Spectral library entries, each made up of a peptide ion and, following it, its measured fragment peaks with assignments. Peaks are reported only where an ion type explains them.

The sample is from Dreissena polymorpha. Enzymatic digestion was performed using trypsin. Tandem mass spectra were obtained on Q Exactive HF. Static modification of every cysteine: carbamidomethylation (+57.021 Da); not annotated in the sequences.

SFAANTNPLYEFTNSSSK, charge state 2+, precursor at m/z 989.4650
moz:1487.699 I:6 annotation:y13; moz:1386.648 I:22 annotation:y12; moz:1272.610 I:100 annotation:y11; moz:1255.585 I:13 annotation:y11-17; moz:1062.471 I:37 annotation:y9; moz:899.406 I:27 annotation:y8;
moz:770.372 I:29 annotation:y7; moz:623.300 I:23 annotation:y6; moz:522.255 I:16 annotation:y5; moz:503.246 I:5 annotation:internal PLYE; moz:408.206 I:6 annotation:y4; moz:377.180 I:6 annotation:b4;
moz:321.176 I:7 annotation:y3; moz:306.145 I:39 annotation:b3; moz:293.115 I:6 annotation:internal YE; moz:287.135 I:28 annotation:internal ANT; moz:269.122 I:5 annotation:internal ANT-18; moz:257.125 I:4 annotation:internal AAN;
moz:235.108 I:42 annotation:b2; moz:234.144 I:4 annotation:y2; moz:216.098 I:17 annotation:internal NT; moz:211.144 I:6 annotation:internal PL; moz:207.113 I:41 annotation:a2; moz:198.087 I:4 annotation:internal NT-18;
moz:186.087 I:14 annotation:internal AN; moz:183.149 I:12 annotation:internal PL-28; moz:147.113 I:5 annotation:y1; moz:136.076 I:7 annotation:imm Y
Est. probability: 0.99

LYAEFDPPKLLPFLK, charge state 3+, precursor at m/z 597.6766
moz:1052.686 I:22 annotation:y9; moz:955.640 I:12 annotation:y8; moz:858.576 I:3 annotation:y7; moz:757.931 I:2 annotation:y13^2; moz:730.491 I:7 annotation:y6; moz:617.402 I:4 annotation:y5;
moz:549.377 I:14 annotation:internal PPKLL; moz:526.847 I:39 annotation:y9^2; moz:504.319 I:24 annotation:y4; moz:478.320 I:7 annotation:y8^2; moz:436.290 I:3 annotation:internal PPKL; moz:364.153 I:6 annotation:internal YAE;
moz:358.214 I:7 annotation:internal LPF; moz:348.194 I:3 annotation:b3; moz:339.241 I:2 annotation:internal PKL; moz:323.209 I:10 annotation:internal PPK; moz:277.152 I:11 annotation:b2; moz:263.102 I:4 annotation:internal FD;
moz:260.198 I:11 annotation:y2; moz:249.160 I:56 annotation:a2; moz:245.129 I:8 annotation:internal PF; moz:242.187 I:3 annotation:y2-18; moz:235.107 I:13 annotation:internal YA; moz:226.155 I:10 annotation:internal PK;
moz:213.086 I:3 annotation:internal DP; moz:207.113 I:15 annotation:internal YA-28; moz:201.087 I:22 annotation:internal AE; moz:173.092 I:17 annotation:internal AE-28; moz:147.112 I:21 annotation:y1; moz:136.076 I:100 annotation:imm Y;
moz:130.086 I:16 annotation:y1-17; moz:129.102 I:24 annotation:y1-18
Est. probability: 0.99

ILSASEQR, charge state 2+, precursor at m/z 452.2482
moz:790.405 I:8 annotation:y7; moz:772.389 I:1 annotation:y7-18; moz:677.321 I:52 annotation:y6; moz:660.299 I:2 annotation:y6-17; moz:659.305 I:1 annotation:y6-18; moz:590.291 I:7 annotation:y5;
moz:519.250 I:6 annotation:y4; moz:303.177 I:10 annotation:y2; moz:286.151 I:4 annotation:y2-17; moz:227.175 I:11 annotation:b2; moz:199.180 I:37 annotation:a2; moz:175.119 I:8 annotation:y1;
moz:159.076 I:1 annotation:internal SA; moz:158.092 I:1 annotation:y1-17; moz:131.081 I:1 annotation:internal SA-28; moz:86.097 I:100 annotation:imm L/I
Est. probability: 0.99

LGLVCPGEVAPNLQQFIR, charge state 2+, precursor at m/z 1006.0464
moz:1628.825 I:28 annotation:y14; moz:1611.804 I:4 annotation:y14-17; moz:1468.790 I:100 annotation:y13; moz:1451.762 I:4 annotation:y13-17; moz:1371.738 I:12 annotation:y12; moz:1314.719 I:6 annotation:y11;
moz:1185.676 I:20 annotation:y10; moz:1086.604 I:38 annotation:y9; moz:1015.569 I:52 annotation:y8; moz:998.551 I:5 annotation:y8-17; moz:826.417 I:2 annotation:b8; moz:734.900 I:4 annotation:y13^2;
moz:691.390 I:4 annotation:y5; moz:563.333 I:3 annotation:y4; moz:543.299 I:3 annotation:b5; moz:515.300 I:6 annotation:a5; moz:454.230 I:5 annotation:internal PGEVA; moz:444.154 I:5 annotation:internal CPGE;
moz:435.271 I:3 annotation:y3; moz:430.212 I:4 annotation:internal GLVC; moz:383.266 I:8 annotation:b4; moz:383.192 I:5 annotation:internal PGEV; moz:355.270 I:12 annotation:a4; moz:315.113 I:3 annotation:internal CPG;
moz:288.203 I:2 annotation:y2; moz:284.197 I:28 annotation:b3; moz:284.123 I:7 annotation:internal PGE; moz:270.182 I:5 annotation:internal GLV; moz:260.107 I:5 annotation:internal VC; moz:212.102 I:2 annotation:internal PN;
moz:175.119 I:10 annotation:y1; moz:171.112 I:6 annotation:b2; moz:155.081 I:2 annotation:internal PG
Est. probability: 0.99

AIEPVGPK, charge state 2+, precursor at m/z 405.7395
moz:626.355 I:16 annotation:y6; moz:608.341 I:21 annotation:y6-18; moz:497.307 I:29 annotation:y5; moz:400.255 I:4 annotation:y4; moz:301.187 I:34 annotation:y3; moz:244.165 I:16 annotation:y2;
moz:243.133 I:3 annotation:internal IE; moz:226.155 I:7 annotation:y2-18; moz:215.139 I:4 annotation:internal IE-28; moz:185.128 I:24 annotation:b2; moz:157.134 I:100 annotation:a2; moz:155.081 I:3 annotation:internal GP;
moz:147.113 I:12 annotation:y1; moz:130.086 I:9 annotation:y1-17; moz:129.102 I:28 annotation:y1-18; moz:127.087 I:11 annotation:internal GP-28; moz:102.055 I:8 annotation:imm E; moz:86.097 I:95 annotation:imm L/I;
moz:84.081 I:25 annotation:imm K-17; moz:84.045 I:7 annotation:imm E-18; moz:72.081 I:33 annotation:imm V; moz:70.066 I:17 annotation:imm P
Est. probability: 0.99